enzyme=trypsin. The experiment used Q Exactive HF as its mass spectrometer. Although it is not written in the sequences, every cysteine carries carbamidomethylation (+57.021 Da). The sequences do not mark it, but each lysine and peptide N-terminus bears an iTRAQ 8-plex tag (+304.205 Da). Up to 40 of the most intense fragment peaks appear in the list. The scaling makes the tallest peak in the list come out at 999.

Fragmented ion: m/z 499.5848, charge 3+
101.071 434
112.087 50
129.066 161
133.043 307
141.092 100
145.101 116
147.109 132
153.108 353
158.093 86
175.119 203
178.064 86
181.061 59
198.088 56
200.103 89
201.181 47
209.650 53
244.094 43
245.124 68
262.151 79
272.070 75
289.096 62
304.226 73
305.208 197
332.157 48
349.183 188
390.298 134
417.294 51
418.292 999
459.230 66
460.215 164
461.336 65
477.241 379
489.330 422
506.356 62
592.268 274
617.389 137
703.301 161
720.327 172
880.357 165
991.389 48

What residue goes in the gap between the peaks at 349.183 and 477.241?
The observed gap, 128.058, agrees with the residue mass of glutamine (Q), 128.059.

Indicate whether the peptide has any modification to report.
None to report.

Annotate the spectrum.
[(418.292, "b1"), (101.071, "Q immonium"), (489.330, "b2"), (477.241, "y4"), (133.043, "C(cam) immonium"), (592.268, "y5"), (175.119, "y1"), (349.183, "y3"), (720.327, "y6"), (880.357, "y7"), (460.215, "y4-NH3"), (703.301, "y6-NH3"), (617.389, "b3"), (390.298, "a1"), (200.103, "internal AQ"), (158.093, "y1-NH3"), (262.151, "y2"), (245.124, "y2-NH3"), (459.230, "y4-H2O"), (461.336, "a2"), (289.096, "internal QC"), (112.087, "R-NH3 immonium"), (332.157, "y3-NH3"), (991.389, "y8-NH3"), (244.094, "internal QD")]

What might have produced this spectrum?
LAQCQDQSSR (almost certain, 99%)

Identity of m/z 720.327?
m/z 720.327 is labelled y6, which refers to the last 6 residues (QDQSSR), charge 1+.

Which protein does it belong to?
non-specific serine/threonine protein kinase (HIPK1, A0A8C2RDW3), residues 1104 to 1113 (not unique: other genes encoding it, 1).

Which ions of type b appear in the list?
b1, b2 and b3.

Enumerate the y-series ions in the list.
y1, y2, y3, y4, y5, y6 and y7.